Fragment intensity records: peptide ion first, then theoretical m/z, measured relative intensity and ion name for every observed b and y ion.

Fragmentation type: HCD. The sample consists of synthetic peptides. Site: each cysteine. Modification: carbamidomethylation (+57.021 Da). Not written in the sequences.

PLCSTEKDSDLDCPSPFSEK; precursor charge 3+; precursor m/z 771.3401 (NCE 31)
791.393 : 999 <y7>
607.309 : 649 <y5>
211.144 : 442 <b2>
951.424 : 351 <y8>
1051.438 : 338 <y18^2+>
1066.451 : 328 <y9>
567.243 : 267 <b10^2+>
681.298 : 265 <b12^2+>
363.187 : 253 <y3>
371.175 : 224 <b3>
694.341 : 210 <y6>
971.423 : 156 <y17^2+>
1133.478 : 143 <b10>
1107.980 : 140 <y19^2+>
396.200 : 133 <y7^2+>
147.113 : 122 <y1>
1361.589 : 104 <b12>
1179.535 : 101 <y10>
476.216 : 92 <y8^2+>
688.297 : 88 <b6>
276.155 : 85 <y2>
623.785 : 77 <b11^2+>
1381.594 : 72 <y12>
761.313 : 70 <b13^2+>
458.207 : 66 <b4>
510.256 : 64 <y4>
1496.621 : 62 <y13>
466.213 : 60 <b8^2+>
1018.451 : 57 <b9>
559.254 : 55 <b5>
812.862 : 55 <y14^2+>
1294.562 : 53 <y11>
509.729 : 44 <b9^2+>
816.392 : 41 <b7>
931.419 : 40 <b8>
927.907 : 39 <y16^2+>
1246.562 : 30 <b11>
853.356 : 27 <b15^2+>
304.158 : 26 <y5^2+>

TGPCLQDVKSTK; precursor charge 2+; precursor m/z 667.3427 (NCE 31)
588.308 : 999 <y10^2+>
616.819 : 306 <y11^2+>
805.441 : 188 <y7>
918.525 : 183 <y8>
677.383 : 126 <y6>
147.113 : 95 <y1>
335.193 : 94 <y3>
1078.556 : 69 <y9>
562.356 : 55 <y5>
463.287 : 51 <y4>
539.782 : 50 <y9^2+>
159.076 : 49 <b2>
416.160 : 36 <b4>
248.160 : 35 <y2>

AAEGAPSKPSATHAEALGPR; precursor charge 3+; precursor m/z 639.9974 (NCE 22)
759.905 : 999 <y15^2+>
400.183 : 254 <b5>
823.934 : 190 <y17^2+>
888.455 : 141 <y18^2+>
603.815 : 109 <y12^2+>
795.423 : 106 <y16^2+>
713.394 : 103 <y7>
143.081 : 99 <b2>
638.818 : 97 <b14^2+>
425.730 : 92 <y8^2+>
642.357 : 83 <y6>
603.299 : 79 <b13^2+>
329.146 : 62 <b4>
703.339 : 59 <b15^2+>
272.124 : 44 <b3>
1068.532 : 32 <b12>
513.314 : 29 <y5>
738.857 : 28 <b16^2+>
442.277 : 24 <y4>
476.254 : 23 <y9^2+>

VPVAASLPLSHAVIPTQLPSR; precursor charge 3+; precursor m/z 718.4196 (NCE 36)
798.447 : 999 <y7>
197.128 : 495 <b2>
1010.599 : 444 <y9>
1081.636 : 417 <y10>
911.531 : 347 <y8>
758.436 : 230 <y14^2+>
1515.864 : 223 <y14>
1218.695 : 158 <y11>
572.330 : 144 <b12^2+>
175.119 : 122 <y1>
929.531 : 117 <y18^2+>
1305.727 : 111 <y12>
359.204 : 109 <y3>
296.197 : 95 <b3>
367.234 : 48 <b4>
858.494 : 44 <y16^2+>
536.811 : 40 <b11^2+>
1418.811 : 35 <y13>
701.394 : 33 <y6>
979.065 : 30 <y19^2+>
653.367 : 27 <y12^2+>

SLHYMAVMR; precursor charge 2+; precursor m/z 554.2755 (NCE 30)
454.217 : 999 <y7^2+>
770.369 : 761 <y6>
607.305 : 394 <y5>
338.182 : 321 <b3>
907.428 : 166 <y7>
476.265 : 141 <y4>
175.119 : 138 <y1>
501.246 : 71 <b4>
201.123 : 55 <b2>
510.760 : 27 <y8^2+>
405.228 : 16 <y3>

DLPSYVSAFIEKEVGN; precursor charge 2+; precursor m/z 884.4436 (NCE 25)
770.388 : 999 <y14^2+>
1093.552 : 253 <y10>
1093.556 : 253 <b10>
675.331 : 249 <y6>
675.335 : 249 <b6>
935.483 : 143 <y8>
190.082 : 142 <y2>
788.415 : 113 <y7>
675.851 : 104 <b12^2+>
1192.621 : 95 <y11>
740.372 : 87 <b13^2+>
546.288 : 86 <y5>
289.151 : 85 <y3>
1006.520 : 76 <y9>
762.367 : 73 <b7>
229.118 : 55 <b2>
133.061 : 55 <y1>
576.266 : 50 <b5>
980.472 : 46 <b9>
818.417 : 39 <b15^2+>
789.906 : 39 <b14^2+>
833.404 : 33 <b8>
326.171 : 28 <b3>
413.203 : 25 <b4>
1222.599 : 19 <b11>
418.193 : 17 <y4>
1350.694 : 16 <b12>
1355.684 : 14 <y12>
826.930 : 12 <y15^2+>
1479.737 : 12 <b13>
1442.716 : 8 <y13>
678.346 : 6 <y12^2+>
468.245 : 5 <y8^2+>
1578.805 : 4 <b14>

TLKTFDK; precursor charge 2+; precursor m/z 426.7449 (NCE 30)
638.351 : 999 <y5>
510.256 : 579 <y4>
147.113 : 470 <y1>
409.208 : 233 <y3>
215.139 : 215 <b2>
262.140 : 199 <y2>
751.435 : 148 <y6>
376.221 : 111 <y6^2+>
319.679 : 102 <y5^2+>
706.377 : 68 <b6>
343.234 : 29 <b3>